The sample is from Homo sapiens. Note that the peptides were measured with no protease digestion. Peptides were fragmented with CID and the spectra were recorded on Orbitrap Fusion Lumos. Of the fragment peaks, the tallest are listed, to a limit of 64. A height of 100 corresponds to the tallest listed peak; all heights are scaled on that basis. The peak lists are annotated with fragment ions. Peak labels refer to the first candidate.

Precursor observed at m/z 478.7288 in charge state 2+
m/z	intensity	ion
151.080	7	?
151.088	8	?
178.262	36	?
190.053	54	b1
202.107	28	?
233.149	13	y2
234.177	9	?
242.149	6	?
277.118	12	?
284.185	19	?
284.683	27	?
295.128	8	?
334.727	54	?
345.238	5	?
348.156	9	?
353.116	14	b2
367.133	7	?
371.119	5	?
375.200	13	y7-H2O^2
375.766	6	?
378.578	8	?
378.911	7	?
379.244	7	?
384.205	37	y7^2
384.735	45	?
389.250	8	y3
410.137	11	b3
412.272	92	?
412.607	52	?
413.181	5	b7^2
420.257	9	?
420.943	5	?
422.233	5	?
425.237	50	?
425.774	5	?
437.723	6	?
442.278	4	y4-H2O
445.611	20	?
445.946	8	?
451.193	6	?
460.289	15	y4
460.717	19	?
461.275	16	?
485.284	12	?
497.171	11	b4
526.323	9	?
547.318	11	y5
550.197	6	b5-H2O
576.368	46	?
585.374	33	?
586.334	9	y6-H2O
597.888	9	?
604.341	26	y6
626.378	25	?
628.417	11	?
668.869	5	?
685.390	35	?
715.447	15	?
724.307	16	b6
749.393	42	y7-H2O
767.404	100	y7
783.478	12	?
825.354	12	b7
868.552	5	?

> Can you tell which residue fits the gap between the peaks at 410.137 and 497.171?
The residue mass of serine (S) is 87.032, which matches the gap of 87.034.

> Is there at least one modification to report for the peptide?
Yes. The peptide carries the following: acetylation on the N-terminus and oxidation on M1.

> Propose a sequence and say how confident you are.
[+42.0106]-M[+15.9949]YGSARTI
Estimated confidence: confident, 99%
Next best: none found

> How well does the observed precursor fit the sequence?
Calc. m/z 478.7289, error -0.3 ppm.

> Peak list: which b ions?
b1, b2, b3, b4, b6 and b7.

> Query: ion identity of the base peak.
m/z 767.404 represents y7, namely the last 7 residues (YGSARTI), charge 1+.